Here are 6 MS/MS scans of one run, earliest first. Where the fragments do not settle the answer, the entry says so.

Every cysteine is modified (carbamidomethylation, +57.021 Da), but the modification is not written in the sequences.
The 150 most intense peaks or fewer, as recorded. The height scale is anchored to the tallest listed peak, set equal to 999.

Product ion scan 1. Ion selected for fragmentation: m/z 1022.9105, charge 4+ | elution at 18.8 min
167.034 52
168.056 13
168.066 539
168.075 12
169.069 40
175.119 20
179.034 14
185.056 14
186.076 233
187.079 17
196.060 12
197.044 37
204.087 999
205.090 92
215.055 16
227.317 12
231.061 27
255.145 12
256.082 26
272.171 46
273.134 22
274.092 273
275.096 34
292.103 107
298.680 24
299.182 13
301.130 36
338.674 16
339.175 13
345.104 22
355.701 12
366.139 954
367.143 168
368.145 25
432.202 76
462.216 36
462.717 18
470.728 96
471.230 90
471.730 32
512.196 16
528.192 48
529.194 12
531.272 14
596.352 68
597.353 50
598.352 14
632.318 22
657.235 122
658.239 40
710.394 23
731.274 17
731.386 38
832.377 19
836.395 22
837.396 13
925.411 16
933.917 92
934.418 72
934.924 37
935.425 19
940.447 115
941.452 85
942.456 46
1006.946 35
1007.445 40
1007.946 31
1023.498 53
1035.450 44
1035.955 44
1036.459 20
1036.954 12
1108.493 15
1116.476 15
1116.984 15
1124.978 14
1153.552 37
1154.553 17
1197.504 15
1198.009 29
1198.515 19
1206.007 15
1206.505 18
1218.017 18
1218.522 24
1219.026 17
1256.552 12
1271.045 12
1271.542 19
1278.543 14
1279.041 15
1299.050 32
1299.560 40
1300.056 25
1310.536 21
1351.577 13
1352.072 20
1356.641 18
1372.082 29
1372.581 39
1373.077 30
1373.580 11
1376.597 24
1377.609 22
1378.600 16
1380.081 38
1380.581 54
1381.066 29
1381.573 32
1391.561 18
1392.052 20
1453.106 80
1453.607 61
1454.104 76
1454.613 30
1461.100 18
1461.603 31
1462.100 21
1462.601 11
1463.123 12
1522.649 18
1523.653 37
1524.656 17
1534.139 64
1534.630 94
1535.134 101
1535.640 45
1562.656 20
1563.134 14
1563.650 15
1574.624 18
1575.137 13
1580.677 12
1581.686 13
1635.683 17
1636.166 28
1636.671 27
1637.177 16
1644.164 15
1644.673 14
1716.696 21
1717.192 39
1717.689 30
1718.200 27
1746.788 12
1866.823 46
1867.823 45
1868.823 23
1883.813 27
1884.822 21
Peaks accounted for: [(204.087, "oxonium HexNAc"), (366.139, "oxonium HexHexNAc"), (168.066, "oxonium HexNAc-2H2O"), (274.092, "oxonium NeuAc-H2O"), (186.076, "oxonium HexNAc-H2O"), (367.143, "oxonium HexHexNAc M+1"), (657.235, "oxonium HexHexNAcNeuAc"), (292.103, "oxonium NeuAc"), (933.917, "Y1^2"), (205.090, "oxonium HexNAc M+1"), (432.202, "y3"), (934.418, "Y1^2 M+1"), (528.192, "oxonium Hex2HexNAc"), (1866.823, "Y1"), (1867.823, "Y1 M+1"), (1035.955, "Y2^2 M+1"), (1035.450, "Y2^2"), (169.069, "oxonium HexNAc-2H2O M+1"), (1007.445, "Y1+Fuc^2 M+1"), (658.239, "oxonium HexHexNAcNeuAc M+1"), (731.386, "y6"), (934.924, "Y1^2 M+2"), (301.130, "b2"), (1006.946, "Y1+Fuc^2"), (275.096, "oxonium NeuAc-H2O M+1"), (1007.946, "Y1+Fuc^2 M+2"), (1198.009, "Y4^2 M+1"), (368.145, "oxonium HexHexNAc M+2"), (1868.823, "Y1 M+2"), (273.134, "a2"), (632.318, "y5"), (1036.459, "Y2^2 M+2"), (175.119, "y1"), (935.425, "Y1^2 M+3"), (832.377, "Y0^2"), (1198.515, "Y4^2 M+2"), (187.079, "oxonium HexNAc-H2O M+1"), (512.196, "oxonium HexHexNAcFuc"), (1279.041, "Y5^2 M+1"), (1108.493, "Y2+Fuc^2"), (1197.504, "Y4^2"), (531.272, "y4"), (1278.543, "Y5^2"), (1036.954, "Y2^2 M+3"), (529.194, "oxonium Hex2HexNAc M+1")]
Putative peptide: HYTN(HexNAc5Hex6Fuc1NeuAc1)SSQDVTVPCR
Probability correct: 90%

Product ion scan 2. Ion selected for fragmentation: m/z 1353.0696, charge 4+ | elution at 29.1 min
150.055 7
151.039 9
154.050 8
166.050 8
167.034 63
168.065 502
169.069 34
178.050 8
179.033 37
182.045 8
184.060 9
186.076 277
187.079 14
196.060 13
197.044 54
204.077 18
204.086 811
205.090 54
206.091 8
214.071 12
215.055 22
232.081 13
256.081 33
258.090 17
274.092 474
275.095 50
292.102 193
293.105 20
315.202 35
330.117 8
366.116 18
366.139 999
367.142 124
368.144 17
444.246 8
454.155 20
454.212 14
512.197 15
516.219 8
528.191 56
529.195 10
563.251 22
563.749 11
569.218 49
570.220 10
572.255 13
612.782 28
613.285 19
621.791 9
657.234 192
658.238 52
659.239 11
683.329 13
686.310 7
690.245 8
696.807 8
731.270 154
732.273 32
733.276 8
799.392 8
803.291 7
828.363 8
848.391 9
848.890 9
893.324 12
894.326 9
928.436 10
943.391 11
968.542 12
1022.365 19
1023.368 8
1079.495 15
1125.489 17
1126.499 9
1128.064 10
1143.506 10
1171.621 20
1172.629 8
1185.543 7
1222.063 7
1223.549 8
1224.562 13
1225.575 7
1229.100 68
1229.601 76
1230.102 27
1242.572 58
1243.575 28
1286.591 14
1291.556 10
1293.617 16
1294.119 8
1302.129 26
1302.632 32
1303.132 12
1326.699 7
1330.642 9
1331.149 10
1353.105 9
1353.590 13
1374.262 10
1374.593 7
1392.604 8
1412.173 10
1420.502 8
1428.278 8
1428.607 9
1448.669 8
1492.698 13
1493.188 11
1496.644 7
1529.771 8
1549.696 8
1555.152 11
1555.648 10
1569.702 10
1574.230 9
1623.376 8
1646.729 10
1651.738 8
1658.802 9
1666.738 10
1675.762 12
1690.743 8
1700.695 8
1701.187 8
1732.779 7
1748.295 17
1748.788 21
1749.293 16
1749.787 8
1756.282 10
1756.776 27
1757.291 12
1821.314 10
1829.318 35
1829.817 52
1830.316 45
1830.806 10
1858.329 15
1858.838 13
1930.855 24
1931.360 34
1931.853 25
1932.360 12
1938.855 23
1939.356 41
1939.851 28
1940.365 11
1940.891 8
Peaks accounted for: nothing assigned
Putative peptide: not identified

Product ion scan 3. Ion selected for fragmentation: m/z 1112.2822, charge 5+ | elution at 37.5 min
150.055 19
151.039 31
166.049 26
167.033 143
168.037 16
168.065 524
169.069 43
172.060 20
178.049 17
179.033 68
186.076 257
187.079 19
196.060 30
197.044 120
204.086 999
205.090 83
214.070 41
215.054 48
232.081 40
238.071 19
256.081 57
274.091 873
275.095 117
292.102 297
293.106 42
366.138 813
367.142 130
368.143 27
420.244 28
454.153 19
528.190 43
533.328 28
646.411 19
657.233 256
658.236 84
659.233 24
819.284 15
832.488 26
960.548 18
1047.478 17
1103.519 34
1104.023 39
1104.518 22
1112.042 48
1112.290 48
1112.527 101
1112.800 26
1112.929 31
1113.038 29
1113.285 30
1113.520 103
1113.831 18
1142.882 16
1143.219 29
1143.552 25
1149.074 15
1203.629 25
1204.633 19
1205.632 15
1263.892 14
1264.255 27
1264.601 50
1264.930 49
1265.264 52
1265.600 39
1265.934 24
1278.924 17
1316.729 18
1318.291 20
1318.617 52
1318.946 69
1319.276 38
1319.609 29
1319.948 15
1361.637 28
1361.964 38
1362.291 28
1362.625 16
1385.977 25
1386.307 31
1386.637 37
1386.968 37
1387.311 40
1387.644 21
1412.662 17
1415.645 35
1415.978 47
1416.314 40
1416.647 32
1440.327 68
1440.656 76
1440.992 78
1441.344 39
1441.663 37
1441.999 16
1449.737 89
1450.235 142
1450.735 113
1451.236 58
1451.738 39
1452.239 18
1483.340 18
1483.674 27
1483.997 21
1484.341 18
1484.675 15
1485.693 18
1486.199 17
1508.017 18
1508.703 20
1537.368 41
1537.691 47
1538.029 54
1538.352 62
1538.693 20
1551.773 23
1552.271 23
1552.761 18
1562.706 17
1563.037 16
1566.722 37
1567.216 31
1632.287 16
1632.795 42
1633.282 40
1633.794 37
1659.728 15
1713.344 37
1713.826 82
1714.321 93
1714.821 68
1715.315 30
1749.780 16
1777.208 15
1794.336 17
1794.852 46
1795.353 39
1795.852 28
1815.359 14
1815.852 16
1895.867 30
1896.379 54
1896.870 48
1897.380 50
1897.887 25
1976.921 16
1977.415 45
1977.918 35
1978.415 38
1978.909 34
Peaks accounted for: [(204.086, "oxonium HexNAc"), (274.091, "oxonium NeuAc-H2O"), (366.138, "oxonium HexHexNAc"), (168.065, "oxonium HexNAc-2H2O"), (292.102, "oxonium NeuAc"), (186.076, "oxonium HexNAc-H2O"), (657.233, "oxonium HexHexNAcNeuAc"), (1450.235, "Y1^2 M+1"), (367.142, "oxonium HexHexNAc M+1"), (275.095, "oxonium NeuAc-H2O M+1"), (1450.735, "Y1^2 M+2"), (1449.737, "Y1^2"), (658.236, "oxonium HexHexNAcNeuAc M+1"), (205.090, "oxonium HexNAc M+1"), (1451.236, "Y1^2 M+3"), (1794.852, "Y5^2 M+1"), (528.190, "oxonium Hex2HexNAc"), (169.069, "oxonium HexNAc-2H2O M+1"), (1632.795, "Y3^2 M+1"), (293.106, "oxonium NeuAc M+1"), (1795.353, "Y5^2 M+2"), (420.244, "y4"), (1795.852, "Y5^2 M+3"), (533.328, "y5"), (368.143, "oxonium HexHexNAc M+2"), (832.488, "y7"), (1203.629, "y10"), (659.233, "oxonium HexHexNAcNeuAc M+2"), (1204.633, "y10 M+1"), (187.079, "oxonium HexNAc-H2O M+1"), (646.411, "y6"), (960.548, "y8"), (1794.336, "Y5^2"), (1632.287, "Y3^2"), (1205.632, "y10 M+2")]
Putative peptide: M(ox)VSHHN(HexNAc5Hex6NeuAc3)LTTGATLINEQWLLTTAK at M+1
Probability correct: 90%

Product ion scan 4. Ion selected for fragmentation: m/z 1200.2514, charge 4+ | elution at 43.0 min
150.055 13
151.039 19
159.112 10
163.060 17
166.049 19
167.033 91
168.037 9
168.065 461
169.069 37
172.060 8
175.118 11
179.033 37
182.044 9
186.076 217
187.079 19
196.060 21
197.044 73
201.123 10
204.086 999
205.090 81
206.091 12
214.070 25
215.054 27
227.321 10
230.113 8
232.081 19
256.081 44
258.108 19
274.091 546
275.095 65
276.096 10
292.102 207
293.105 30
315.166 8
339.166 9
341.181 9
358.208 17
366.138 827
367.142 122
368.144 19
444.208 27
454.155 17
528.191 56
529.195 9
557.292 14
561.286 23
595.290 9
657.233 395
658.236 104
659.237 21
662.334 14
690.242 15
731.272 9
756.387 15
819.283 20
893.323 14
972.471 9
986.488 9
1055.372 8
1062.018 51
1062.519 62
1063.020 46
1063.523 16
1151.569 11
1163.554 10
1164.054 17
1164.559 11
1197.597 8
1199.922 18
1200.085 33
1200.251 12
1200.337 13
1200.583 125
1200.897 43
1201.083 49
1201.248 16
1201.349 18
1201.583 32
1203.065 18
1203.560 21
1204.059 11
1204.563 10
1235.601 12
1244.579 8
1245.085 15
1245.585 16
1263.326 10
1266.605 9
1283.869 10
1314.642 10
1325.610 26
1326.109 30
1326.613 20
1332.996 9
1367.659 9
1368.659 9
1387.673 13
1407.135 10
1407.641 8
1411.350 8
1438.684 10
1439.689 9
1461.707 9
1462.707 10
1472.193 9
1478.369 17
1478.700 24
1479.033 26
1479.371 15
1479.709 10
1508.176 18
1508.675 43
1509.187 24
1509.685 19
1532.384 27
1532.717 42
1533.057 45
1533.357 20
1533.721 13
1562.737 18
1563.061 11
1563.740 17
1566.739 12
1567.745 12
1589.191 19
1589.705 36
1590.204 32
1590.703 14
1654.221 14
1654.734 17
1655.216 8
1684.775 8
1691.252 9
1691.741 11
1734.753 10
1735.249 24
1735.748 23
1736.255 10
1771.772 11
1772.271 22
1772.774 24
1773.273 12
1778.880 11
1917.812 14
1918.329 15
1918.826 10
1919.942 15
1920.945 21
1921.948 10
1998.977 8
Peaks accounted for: [(204.086, "oxonium HexNAc"), (366.138, "oxonium HexHexNAc"), (274.091, "oxonium NeuAc-H2O"), (168.065, "oxonium HexNAc-2H2O"), (657.233, "oxonium HexHexNAcNeuAc"), (186.076, "oxonium HexNAc-H2O"), (292.102, "oxonium NeuAc"), (367.142, "oxonium HexHexNAc M+1"), (658.236, "oxonium HexHexNAcNeuAc M+1"), (205.090, "oxonium HexNAc M+1"), (275.095, "oxonium NeuAc-H2O M+1"), (1062.519, "Y1^2 M+1"), (528.191, "oxonium Hex2HexNAc"), (1062.018, "Y1^2"), (1063.020, "Y1^2 M+2"), (169.069, "oxonium HexNAc-2H2O M+1"), (1326.109, "Y4^2 M+1"), (293.105, "oxonium NeuAc M+1"), (444.208, "b4"), (1325.610, "Y4^2"), (659.237, "oxonium HexHexNAcNeuAc M+2"), (1920.945, "Y0 M+1"), (1326.613, "Y4^2 M+2"), (368.144, "oxonium HexHexNAc M+2"), (258.108, "int(QE)"), (187.079, "oxonium HexNAc-H2O M+1"), (1562.737, "b13"), (358.208, "y3"), (1563.740, "b13 M+1"), (1063.523, "Y1^2 M+3"), (1919.942, "Y0"), (756.387, "b7"), (557.292, "b5"), (206.091, "oxonium HexNAc M+2"), (1235.601, "y10"), (1200.251, "parent^4"), (1151.569, "b10"), (276.096, "oxonium NeuAc-H2O M+2"), (1921.948, "Y0 M+2"), (529.195, "oxonium Hex2HexNAc M+1"), (230.113, "int(QE-CO)")]
Putative peptide: SVQEIQATFFYFTPNK, glycosylated (about 2878 Da of glycan, composition uncertain)
Probability correct: 90%

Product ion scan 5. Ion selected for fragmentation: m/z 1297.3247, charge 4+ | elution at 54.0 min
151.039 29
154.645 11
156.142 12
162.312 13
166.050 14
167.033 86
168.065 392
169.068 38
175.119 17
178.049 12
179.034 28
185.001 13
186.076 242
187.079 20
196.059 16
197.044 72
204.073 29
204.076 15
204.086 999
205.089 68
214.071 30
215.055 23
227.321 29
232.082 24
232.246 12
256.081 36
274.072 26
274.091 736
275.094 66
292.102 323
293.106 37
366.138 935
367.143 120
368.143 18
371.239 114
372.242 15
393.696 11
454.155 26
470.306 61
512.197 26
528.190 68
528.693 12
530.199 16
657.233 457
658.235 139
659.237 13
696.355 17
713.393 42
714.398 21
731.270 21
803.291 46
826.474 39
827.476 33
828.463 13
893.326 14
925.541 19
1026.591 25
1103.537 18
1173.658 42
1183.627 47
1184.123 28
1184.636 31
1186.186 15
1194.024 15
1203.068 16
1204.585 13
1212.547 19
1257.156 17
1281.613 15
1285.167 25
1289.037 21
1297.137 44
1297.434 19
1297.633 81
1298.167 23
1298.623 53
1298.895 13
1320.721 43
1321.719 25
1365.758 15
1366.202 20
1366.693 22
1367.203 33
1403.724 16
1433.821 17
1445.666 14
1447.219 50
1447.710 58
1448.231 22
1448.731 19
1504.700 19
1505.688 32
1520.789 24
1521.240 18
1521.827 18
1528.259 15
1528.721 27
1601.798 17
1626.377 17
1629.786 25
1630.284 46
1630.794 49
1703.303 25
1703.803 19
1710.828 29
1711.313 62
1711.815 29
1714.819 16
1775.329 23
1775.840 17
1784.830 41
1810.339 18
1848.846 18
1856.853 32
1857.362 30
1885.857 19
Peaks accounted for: [(204.086, "oxonium HexNAc"), (366.138, "oxonium HexHexNAc"), (274.091, "oxonium NeuAc-H2O"), (657.233, "oxonium HexHexNAcNeuAc"), (168.065, "oxonium HexNAc-2H2O"), (292.102, "oxonium NeuAc"), (186.076, "oxonium HexNAc-H2O"), (658.235, "oxonium HexHexNAcNeuAc M+1"), (367.143, "oxonium HexHexNAc M+1"), (371.239, "y3"), (528.190, "oxonium Hex2HexNAc"), (205.089, "oxonium HexNAc M+1"), (275.094, "oxonium NeuAc-H2O M+1"), (470.306, "y4"), (1447.710, "Y4^2 M+1"), (1447.219, "Y4^2"), (1183.627, "Y1^2"), (1320.721, "y11"), (713.393, "y6"), (1173.658, "y10"), (826.474, "y7"), (169.068, "oxonium HexNAc-2H2O M+1"), (293.106, "oxonium NeuAc M+1"), (1367.203, "Y3^2 M+2"), (827.476, "y7 M+1"), (1184.123, "Y1^2 M+1"), (1026.591, "y9"), (1321.719, "y11 M+1"), (1285.167, "Y2^2"), (1366.693, "Y3^2 M+1"), (714.398, "y6 M+1"), (1366.202, "Y3^2"), (187.079, "oxonium HexNAc-H2O M+1"), (925.541, "y8"), (368.143, "oxonium HexHexNAc M+2"), (175.119, "y1"), (696.355, "y6-NH3"), (1433.821, "y12"), (372.242, "y3 M+1"), (1528.259, "Y5^2"), (659.237, "oxonium HexHexNAcNeuAc M+2")]
Putative peptide: VSNQTLSLFFTVLQDVPVR carrying about 3023 Da of N-glycan of unsettled composition
Probability correct: 90%

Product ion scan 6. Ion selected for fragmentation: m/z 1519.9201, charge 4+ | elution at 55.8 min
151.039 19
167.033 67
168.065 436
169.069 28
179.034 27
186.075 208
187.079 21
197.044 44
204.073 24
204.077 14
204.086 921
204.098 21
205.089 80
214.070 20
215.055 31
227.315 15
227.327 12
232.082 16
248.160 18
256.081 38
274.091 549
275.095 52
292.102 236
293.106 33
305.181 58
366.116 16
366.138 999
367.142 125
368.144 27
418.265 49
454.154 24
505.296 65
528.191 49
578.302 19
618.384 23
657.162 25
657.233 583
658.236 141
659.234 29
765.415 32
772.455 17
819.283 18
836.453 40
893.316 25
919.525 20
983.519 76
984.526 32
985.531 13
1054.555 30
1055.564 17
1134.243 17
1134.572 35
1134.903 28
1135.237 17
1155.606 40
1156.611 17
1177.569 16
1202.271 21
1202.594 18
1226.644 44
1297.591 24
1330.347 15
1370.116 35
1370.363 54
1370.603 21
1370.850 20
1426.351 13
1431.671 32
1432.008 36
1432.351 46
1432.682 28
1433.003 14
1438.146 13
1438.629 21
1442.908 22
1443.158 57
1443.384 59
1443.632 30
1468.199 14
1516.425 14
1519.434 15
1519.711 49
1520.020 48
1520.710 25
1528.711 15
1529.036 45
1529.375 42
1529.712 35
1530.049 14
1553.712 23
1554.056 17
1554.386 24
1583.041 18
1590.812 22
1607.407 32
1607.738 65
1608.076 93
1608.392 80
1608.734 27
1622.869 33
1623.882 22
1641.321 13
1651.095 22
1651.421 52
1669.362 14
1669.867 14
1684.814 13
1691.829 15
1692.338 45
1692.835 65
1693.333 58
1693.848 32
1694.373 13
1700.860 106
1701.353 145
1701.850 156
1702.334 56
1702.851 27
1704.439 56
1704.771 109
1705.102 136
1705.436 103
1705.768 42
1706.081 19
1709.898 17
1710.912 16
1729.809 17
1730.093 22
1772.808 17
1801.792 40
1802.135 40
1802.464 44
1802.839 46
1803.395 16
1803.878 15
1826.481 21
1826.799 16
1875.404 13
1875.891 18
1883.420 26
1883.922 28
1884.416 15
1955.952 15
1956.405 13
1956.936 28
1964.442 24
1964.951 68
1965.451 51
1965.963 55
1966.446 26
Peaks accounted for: [(366.138, "oxonium HexHexNAc"), (204.086, "oxonium HexNAc"), (657.233, "oxonium HexHexNAcNeuAc"), (274.091, "oxonium NeuAc-H2O"), (168.065, "oxonium HexNAc-2H2O"), (292.102, "oxonium NeuAc"), (186.075, "oxonium HexNAc-H2O"), (1701.850, "Y1^2 M+2"), (1701.353, "Y1^2 M+1"), (658.236, "oxonium HexHexNAcNeuAc M+1"), (367.142, "oxonium HexHexNAc M+1"), (1700.860, "Y1^2"), (205.089, "oxonium HexNAc M+1"), (983.519, "y9"), (1964.951, "Y4^2 M+1"), (505.296, "y5"), (305.181, "y3"), (1965.963, "Y4^2 M+3"), (275.095, "oxonium NeuAc-H2O M+1"), (1965.451, "Y4^2 M+2"), (528.191, "oxonium Hex2HexNAc"), (418.265, "y4"), (1226.644, "y12"), (1155.606, "y11"), (836.453, "y8"), (1134.572, "Y1^3 M+1"), (293.106, "oxonium NeuAc M+1"), (1622.869, "y16"), (984.526, "y9 M+1"), (765.415, "y7"), (1054.555, "y10"), (659.234, "oxonium HexHexNAcNeuAc M+2"), (1883.922, "Y3^2 M+1"), (1134.903, "Y1^3 M+2"), (169.069, "oxonium HexNAc-2H2O M+1"), (368.144, "oxonium HexHexNAc M+2"), (1883.420, "Y3^2"), (1964.442, "Y4^2"), (618.384, "y6"), (1623.882, "y16 M+1"), (187.079, "oxonium HexNAc-H2O M+1"), (919.525, "y9-CH4SO"), (578.302, "b5"), (248.160, "y2"), (1875.891, "Y2+Fuc^2 M+1"), (1156.611, "y11 M+1"), (772.455, "y8-CH4SO"), (1134.243, "Y1^3"), (1709.898, "y17"), (1135.237, "Y1^3 M+3"), (1055.564, "y10 M+1"), (1177.569, "b11-NH3"), (1710.912, "y17 M+1"), (1884.416, "Y3^2 M+2"), (1875.404, "Y2+Fuc^2"), (985.531, "y9 M+2")]
Putative peptide: QLAHQSNSTNIFFSPVSIATAFAM(ox)LSLGTK carrying about 2879 Da of N-glycan of unsettled composition
Probability correct: 90%

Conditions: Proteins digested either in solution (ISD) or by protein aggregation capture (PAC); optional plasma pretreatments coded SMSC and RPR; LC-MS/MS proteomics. Enzymatic digestion was performed using trypsin. Peptides were fragmented with HCD.